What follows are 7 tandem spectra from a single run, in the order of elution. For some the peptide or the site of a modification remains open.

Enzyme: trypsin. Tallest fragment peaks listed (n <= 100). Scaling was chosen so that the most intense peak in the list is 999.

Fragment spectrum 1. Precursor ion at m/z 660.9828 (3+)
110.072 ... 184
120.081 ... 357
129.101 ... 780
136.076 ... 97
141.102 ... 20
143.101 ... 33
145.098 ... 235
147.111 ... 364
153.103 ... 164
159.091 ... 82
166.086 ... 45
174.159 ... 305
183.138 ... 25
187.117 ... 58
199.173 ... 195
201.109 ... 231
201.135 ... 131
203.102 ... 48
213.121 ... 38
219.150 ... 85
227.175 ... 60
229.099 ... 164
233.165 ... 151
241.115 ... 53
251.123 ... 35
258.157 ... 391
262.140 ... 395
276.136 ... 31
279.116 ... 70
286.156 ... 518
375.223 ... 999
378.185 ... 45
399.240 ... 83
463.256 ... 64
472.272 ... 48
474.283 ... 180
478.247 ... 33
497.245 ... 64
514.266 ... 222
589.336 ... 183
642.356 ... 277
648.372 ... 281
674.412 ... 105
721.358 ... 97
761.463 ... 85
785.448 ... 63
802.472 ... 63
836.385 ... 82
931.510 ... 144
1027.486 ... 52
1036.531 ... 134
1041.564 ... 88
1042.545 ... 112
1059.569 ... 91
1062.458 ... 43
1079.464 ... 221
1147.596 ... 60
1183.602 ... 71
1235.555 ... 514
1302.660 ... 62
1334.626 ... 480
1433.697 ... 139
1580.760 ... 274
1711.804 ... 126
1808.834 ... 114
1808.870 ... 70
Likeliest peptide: TAPMFVVGVNEDKYN(-17.03)GEK
Estimated probability: 0.65
Neutral mass: 1979.927 Da
Peaks accounted for:
* 129.101 = y1-H2O
* 1235.555 = y11
* 1334.626 = y12
* 147.111 = y1
* 120.081 = imm(F)
* 1580.760 = y14
* 145.098 = a2
* 1079.464 = y9
* 1433.697 = y13
* 1711.804 = y15
* 721.358 = y6
* 136.076 = imm(Y)
* 836.385 = y7
* 1808.870 = y16
* 378.185 = int(MFV)
* 1062.458 = y9-NH3

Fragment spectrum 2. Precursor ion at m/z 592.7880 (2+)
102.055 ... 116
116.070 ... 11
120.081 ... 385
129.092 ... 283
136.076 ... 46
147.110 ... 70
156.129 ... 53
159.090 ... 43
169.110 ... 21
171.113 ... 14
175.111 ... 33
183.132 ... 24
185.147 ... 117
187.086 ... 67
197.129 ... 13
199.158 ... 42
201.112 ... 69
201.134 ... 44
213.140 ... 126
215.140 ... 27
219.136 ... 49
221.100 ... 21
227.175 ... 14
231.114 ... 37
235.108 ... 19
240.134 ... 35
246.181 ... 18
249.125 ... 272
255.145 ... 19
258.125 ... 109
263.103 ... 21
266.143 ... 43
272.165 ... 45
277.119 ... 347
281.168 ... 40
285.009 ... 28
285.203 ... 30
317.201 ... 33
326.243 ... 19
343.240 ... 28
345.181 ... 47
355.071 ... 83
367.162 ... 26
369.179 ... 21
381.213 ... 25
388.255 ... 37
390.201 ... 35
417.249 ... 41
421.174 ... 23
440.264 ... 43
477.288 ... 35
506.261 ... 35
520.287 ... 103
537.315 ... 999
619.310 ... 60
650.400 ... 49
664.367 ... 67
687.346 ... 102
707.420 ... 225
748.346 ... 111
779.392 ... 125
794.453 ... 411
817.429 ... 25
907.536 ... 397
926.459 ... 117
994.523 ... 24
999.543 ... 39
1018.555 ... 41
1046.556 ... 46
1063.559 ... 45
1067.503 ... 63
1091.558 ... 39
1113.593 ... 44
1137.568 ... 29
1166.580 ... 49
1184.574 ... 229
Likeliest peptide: AGEFDFEAAVK selected as M+1
Estimated probability: 0.70
Neutral mass: 1183.561 Da (M+1 peak)
Peaks accounted for:
* 120.081 = imm(F)
* 779.392 = y7
* 926.459 = y8
* 102.055 = imm(E)
* 664.367 = y6
* 388.255 = y4
* 390.201 = y7(2+)
* 246.181 = y2

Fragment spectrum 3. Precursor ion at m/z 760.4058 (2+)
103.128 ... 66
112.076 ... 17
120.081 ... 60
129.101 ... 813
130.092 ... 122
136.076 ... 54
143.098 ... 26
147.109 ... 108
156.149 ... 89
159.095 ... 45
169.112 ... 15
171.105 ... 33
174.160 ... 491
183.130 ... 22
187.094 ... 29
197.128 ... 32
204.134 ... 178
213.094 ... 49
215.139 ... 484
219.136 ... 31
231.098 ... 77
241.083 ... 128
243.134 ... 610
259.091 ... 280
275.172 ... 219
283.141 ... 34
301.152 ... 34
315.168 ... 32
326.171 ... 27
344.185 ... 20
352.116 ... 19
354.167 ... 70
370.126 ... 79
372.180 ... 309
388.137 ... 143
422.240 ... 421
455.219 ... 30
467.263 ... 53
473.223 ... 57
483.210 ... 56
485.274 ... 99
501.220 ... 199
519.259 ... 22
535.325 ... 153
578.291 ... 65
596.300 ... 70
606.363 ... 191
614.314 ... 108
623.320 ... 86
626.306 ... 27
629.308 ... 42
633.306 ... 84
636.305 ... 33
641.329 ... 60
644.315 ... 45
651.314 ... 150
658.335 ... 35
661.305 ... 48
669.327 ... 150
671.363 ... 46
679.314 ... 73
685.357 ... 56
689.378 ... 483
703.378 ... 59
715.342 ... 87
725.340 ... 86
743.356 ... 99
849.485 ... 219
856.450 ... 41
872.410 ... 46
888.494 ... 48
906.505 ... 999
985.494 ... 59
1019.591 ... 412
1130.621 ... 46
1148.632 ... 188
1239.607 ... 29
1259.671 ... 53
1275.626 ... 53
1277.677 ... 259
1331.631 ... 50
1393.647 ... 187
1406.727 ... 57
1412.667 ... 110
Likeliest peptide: IEEELGSK(+27.99)AIFAGK
Estimated probability: 0.90
Precursor mass error: +2.7 ppm | Neutral mass: 1518.797 Da
Peaks accounted for:
* 906.505 = y9
* 129.101 = y1-H2O
* 243.134 = b2
* 215.139 = a2
* 422.240 = y4
* 1019.591 = y10
* 372.180 = b3
* 259.091 = int(EE)
* 1277.677 = y12
* 849.485 = y8
* 275.172 = y3
* 501.220 = b4
* 606.363 = y6
* 1148.632 = y11
* 204.134 = y2
* 535.325 = y5
* 388.137 = int(EEE)
* 241.083 = int(EE-H2O)
* 623.320 = b11(2+)
* 370.126 = int(EEE-H2O)
* 231.098 = int(EE-CO)
* 354.167 = b3-H2O
* 596.300 = b5-H2O
* 120.081 = imm(F)
* 985.494 = b9
* 473.223 = a4
* 1406.727 = y13
* 483.210 = b4-H2O
* 1259.671 = y12-H2O
* 888.494 = y9-H2O
* 1130.621 = y11-H2O
* 301.152 = int(GSK(+27.99))
* 283.141 = int(GSK(+27.99)-H2O)
* 315.168 = int(SK(+27.99)A)
* 344.185 = a3

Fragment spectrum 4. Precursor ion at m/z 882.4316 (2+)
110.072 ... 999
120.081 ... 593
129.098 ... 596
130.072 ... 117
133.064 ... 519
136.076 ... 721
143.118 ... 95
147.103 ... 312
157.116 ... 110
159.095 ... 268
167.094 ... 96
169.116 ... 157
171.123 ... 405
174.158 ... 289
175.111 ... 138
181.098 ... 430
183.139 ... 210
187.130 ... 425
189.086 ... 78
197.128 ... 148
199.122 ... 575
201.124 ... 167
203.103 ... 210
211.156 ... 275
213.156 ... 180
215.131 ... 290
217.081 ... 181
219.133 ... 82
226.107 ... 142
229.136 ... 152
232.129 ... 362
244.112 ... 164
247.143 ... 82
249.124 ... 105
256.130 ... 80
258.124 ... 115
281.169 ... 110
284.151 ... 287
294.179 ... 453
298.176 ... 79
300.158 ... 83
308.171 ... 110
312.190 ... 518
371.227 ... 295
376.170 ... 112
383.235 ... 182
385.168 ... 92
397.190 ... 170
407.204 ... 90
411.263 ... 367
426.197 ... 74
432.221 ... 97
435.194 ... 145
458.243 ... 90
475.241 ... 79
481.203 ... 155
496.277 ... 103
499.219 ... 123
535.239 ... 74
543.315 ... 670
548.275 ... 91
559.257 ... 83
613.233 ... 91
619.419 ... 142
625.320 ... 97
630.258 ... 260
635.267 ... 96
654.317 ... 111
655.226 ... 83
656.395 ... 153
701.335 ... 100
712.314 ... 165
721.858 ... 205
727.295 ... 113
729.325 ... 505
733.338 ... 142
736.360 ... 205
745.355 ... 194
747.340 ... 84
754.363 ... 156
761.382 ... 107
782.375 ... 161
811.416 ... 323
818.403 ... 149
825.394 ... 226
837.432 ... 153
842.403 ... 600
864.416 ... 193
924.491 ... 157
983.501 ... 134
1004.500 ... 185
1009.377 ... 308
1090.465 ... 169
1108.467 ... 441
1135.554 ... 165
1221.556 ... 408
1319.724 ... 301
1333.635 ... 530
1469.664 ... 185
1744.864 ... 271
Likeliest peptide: TDYPGTENMVIPTIVN
Estimated probability: 0.80
Neutral mass: 1762.849 Da
Peaks accounted for:
* 136.076 = imm(Y)
* 543.315 = y5
* 1108.467 = b10
* 1221.556 = b11
* 232.129 = y2
* 1009.377 = b9
* 217.081 = b2
* 1090.465 = b10-H2O
* 656.395 = y6
* 635.267 = b6
* 189.086 = a2

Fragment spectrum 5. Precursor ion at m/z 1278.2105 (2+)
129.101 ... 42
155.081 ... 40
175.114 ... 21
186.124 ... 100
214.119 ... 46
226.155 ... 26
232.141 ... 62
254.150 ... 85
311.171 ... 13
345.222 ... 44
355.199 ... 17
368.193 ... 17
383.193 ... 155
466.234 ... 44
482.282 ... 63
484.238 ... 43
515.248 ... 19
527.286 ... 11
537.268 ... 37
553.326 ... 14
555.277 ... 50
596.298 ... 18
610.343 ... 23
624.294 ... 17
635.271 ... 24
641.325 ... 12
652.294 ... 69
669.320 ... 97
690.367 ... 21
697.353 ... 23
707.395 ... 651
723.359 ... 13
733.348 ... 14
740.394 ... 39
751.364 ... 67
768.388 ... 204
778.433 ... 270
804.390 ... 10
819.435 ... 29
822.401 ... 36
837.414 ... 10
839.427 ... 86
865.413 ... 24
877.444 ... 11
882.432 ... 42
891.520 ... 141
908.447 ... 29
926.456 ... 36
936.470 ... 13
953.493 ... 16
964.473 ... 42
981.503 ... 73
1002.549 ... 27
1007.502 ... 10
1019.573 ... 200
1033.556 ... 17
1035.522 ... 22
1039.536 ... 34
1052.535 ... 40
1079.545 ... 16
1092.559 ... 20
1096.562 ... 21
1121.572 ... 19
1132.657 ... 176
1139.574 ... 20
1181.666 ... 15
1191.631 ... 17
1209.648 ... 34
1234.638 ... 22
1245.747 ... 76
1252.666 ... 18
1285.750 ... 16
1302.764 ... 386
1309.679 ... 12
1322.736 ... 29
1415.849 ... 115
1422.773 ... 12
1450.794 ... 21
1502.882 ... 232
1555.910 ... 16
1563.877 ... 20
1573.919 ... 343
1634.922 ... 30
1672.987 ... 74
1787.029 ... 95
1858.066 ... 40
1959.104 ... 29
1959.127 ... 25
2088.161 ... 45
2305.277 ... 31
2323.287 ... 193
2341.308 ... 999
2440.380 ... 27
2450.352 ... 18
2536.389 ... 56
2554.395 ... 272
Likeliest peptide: NVPGVETANVASLGLLQLAPGAHLGR selected as M+1
Estimated probability: 0.99
Neutral mass: 2554.406 Da (M+1 peak)
Peaks accounted for:
* 2341.308 = y24
* 707.395 = y7
* 1302.764 = y13
* 1573.919 = y16
* 778.433 = y8
* 1502.882 = y15
* 768.388 = b8
* 1019.573 = y10
* 2323.287 = b24
* 1132.657 = y11
* 383.193 = int(PGVE)
* 891.520 = y9
* 1415.849 = y14
* 186.124 = a2
* 1787.029 = y18
* 254.150 = int(VPG)
* 1245.747 = y12
* 1672.987 = y17
* 981.503 = b10
* 751.364 = b8-NH3
* 482.282 = y4
* 232.141 = y2
* 555.277 = int(PGVETA)
* 214.119 = b2
* 2088.161 = y21
* 345.222 = y3
* 484.238 = int(PGVET)
* 964.473 = b10-NH3
* 882.432 = b9
* 155.081 = int(PG)
* 1052.535 = b11
* 1858.066 = y19
* 740.394 = a8
* 2305.277 = b24-H2O
* 1959.104 = y20
* 2440.380 = y25
* 1002.549 = y10-NH3
* 865.413 = b9-NH3
* 697.353 = b7
* 610.343 = y6
* 1234.638 = b13-H2O
* 1035.522 = b11-NH3
* 690.367 = y7-NH3
* 1139.574 = b12
* 1121.572 = b12-H2O
* 1252.666 = b13
* 596.298 = b6
* 368.193 = b4
* 1285.750 = y13-NH3
* 1555.910 = y16-H2O
* 553.326 = y5
* 311.171 = b3
* 1309.679 = b14
* 1422.773 = b15

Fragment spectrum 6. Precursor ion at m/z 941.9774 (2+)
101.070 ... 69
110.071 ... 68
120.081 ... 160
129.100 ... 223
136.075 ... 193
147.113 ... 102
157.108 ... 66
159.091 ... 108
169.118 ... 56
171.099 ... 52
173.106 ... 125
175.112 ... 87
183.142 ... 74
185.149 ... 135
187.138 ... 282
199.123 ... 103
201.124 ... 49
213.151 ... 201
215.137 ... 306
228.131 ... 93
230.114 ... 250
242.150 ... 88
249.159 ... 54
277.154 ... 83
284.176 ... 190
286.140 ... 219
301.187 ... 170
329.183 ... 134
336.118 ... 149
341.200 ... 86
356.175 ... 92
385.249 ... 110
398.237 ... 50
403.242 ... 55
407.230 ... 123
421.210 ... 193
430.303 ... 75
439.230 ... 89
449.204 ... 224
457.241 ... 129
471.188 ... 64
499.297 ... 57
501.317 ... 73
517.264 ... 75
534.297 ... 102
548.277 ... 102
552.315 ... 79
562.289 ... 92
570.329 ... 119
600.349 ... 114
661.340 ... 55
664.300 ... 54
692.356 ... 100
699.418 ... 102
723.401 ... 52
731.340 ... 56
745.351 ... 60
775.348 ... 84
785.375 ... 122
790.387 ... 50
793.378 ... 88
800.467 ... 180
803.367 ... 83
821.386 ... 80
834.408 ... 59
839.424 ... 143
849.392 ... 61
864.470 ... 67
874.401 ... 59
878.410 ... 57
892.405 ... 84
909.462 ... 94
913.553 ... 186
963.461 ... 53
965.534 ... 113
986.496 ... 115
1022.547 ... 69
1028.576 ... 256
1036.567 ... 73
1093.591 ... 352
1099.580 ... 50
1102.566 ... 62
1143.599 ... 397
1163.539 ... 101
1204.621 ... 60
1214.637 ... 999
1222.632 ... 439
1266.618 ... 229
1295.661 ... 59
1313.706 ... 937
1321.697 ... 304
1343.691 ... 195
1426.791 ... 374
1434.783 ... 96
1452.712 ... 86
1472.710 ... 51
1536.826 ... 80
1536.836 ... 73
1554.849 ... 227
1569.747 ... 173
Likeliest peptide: TIVPEEDLFFGLDPYK
Estimated probability: 0.90
Precursor mass error: +0.1 ppm | Neutral mass: 1881.940 Da
Peaks accounted for:
* 215.137 = b2
* 129.100 = y1-H2O
* 1343.691 = b12-H2O
* 136.075 = imm(Y)
* 1569.747 = y13
* 120.081 = imm(F)
* 839.424 = y7
* 407.230 = y3
* 785.375 = y13(2+)
* 986.496 = y8
* 147.113 = y1
* 692.356 = y6
* 1472.710 = y12
* 1099.580 = y9

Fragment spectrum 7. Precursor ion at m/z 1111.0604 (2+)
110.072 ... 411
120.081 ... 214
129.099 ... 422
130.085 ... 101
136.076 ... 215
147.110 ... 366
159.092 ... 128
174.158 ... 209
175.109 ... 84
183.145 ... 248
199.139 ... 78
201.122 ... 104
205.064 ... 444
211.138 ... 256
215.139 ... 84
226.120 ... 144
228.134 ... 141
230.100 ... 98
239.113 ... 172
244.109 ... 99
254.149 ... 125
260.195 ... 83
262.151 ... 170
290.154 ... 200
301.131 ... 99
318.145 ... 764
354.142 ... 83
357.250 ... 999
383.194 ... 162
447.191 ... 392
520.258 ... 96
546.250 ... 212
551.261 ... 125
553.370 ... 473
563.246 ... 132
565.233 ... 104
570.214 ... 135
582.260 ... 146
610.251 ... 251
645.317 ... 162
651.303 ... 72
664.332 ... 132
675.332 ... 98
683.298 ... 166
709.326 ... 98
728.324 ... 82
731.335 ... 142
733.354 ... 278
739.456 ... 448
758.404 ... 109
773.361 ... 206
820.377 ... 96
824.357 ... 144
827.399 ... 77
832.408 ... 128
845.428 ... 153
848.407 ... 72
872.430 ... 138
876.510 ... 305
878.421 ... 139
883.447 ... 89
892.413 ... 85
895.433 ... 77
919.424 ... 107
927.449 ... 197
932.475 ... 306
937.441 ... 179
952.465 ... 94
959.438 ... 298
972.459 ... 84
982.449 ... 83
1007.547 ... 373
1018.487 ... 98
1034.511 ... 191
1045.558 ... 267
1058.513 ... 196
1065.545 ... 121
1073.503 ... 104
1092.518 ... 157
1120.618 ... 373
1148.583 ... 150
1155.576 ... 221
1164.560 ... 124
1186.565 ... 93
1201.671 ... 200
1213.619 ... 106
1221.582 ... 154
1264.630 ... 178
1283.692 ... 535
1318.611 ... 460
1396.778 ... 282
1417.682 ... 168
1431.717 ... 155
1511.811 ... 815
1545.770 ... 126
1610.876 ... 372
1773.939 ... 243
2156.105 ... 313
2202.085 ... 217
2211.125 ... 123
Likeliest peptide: M(+15.99)GLEYVDLYLMHWPVPLK selected as M+1
Estimated probability: 0.99
Neutral mass: 2220.106 Da (M+1 peak)
Peaks accounted for:
* 357.250 = y3
* 1511.811 = y12
* 318.145 = b3
* 1283.692 = y10
* 553.370 = y5
* 739.456 = y6
* 205.064 = b2
* 110.072 = imm(H)
* 447.191 = b4
* 1007.547 = y8
* 1120.618 = y9
* 1610.876 = y13
* 876.510 = y7
* 1396.778 = y11
* 610.251 = b5
* 1773.939 = y14
* 136.076 = imm(Y)
* 290.154 = a3
* 937.441 = b8
* 1417.682 = b12-CH4SO
* 383.194 = b4-CH4SO
* 582.260 = a5
* 824.357 = b7
* 159.092 = imm(W)
* 254.149 = b3-CH4SO
* 919.424 = b8-H2O
* 130.085 = y1-NH3
* 709.326 = b6
* 260.195 = y2